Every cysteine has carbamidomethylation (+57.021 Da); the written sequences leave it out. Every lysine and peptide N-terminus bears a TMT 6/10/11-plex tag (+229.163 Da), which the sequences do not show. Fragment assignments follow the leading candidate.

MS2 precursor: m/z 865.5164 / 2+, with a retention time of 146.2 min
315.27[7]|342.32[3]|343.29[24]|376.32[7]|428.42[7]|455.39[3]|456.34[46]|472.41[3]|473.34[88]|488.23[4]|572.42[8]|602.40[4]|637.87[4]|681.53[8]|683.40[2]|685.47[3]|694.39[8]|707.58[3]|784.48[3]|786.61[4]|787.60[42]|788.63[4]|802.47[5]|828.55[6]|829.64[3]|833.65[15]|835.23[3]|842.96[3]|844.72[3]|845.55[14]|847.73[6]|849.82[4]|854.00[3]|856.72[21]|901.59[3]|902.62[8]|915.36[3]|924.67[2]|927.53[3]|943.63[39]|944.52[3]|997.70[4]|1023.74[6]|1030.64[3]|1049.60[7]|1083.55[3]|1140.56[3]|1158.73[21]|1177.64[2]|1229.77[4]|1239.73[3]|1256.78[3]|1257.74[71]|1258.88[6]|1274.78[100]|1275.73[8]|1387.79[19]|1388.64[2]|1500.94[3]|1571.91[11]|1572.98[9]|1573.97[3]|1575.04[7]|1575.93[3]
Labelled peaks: y1 376.32 | y2 473.34 | y3 572.42 | y5 787.60 | y6 902.62 | y7 1049.60 | y8 1177.64 | y9 1274.78 | y9 2+ 637.87 | y10 1387.79 | y10 2+ 694.39 | b1 343.29 | b2 456.34 | b4 681.53 | b5 828.55 | b6 943.63 | b7 1030.64 | b8 1158.73 | b9 1257.74 | y2-H2O 455.39 | y4-NH3 683.40 | y9-H2O 1256.78 | b9-H2O 1239.73 | a1 315.27 | a2 428.42 | a9 1229.77 | precursor-H2O 2+ 856.72 | y5 isotope 788.63 | b5 isotope 829.64 | b6 isotope 944.52 | b9 isotope 1258.88 | y9 isotope 1275.73 | y10 isotope 1388.64
Peptide candidates:
1) LLPQFDSQVPK (0.99)
Mods: only the fixed ones; Calculated monoisotopic mass: 1729.0180 Da; Precursor mass error: +0.1 ppm; Matched intensity: 80%; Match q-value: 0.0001; Protein's organism: Homo sapiens; Observed mass: 1729.018 Da

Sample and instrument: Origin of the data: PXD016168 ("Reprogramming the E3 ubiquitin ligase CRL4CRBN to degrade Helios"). organism=Homo sapiens. Recorded for this sample: run type: fraction series; strain: Jurkat; material: cells; health: T-cell acute lymphoblastic leukemia cell line; time: 4 hours; tmt channels: vehicle (DMSO) x3, ALV1 1 µM, ALV2 1 µM; fraction: 10. Proteolytic enzyme: trypsin. The spectra come from Orbitrap Fusion Lumos, and fragmentation was by CID. MS2 resolution: low (0.5 m/z tolerance).